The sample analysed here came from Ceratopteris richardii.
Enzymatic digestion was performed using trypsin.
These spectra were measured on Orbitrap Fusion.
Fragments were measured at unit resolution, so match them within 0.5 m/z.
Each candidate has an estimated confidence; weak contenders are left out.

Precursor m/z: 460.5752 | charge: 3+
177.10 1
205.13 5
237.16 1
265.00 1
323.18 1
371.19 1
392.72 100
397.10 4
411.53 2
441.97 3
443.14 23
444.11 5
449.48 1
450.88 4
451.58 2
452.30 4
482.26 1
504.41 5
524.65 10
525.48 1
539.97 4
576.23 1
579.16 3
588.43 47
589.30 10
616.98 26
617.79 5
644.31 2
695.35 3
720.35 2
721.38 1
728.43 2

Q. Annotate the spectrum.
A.
728.43: y6
504.41: y9++ +AAH
539.97: y10++ +A
588.43: y11++ +P
392.72: y11+++
616.98: y12++ +G
205.13: b2 +FG

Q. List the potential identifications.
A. {"FGPAAAHFVTFSK": "99%"}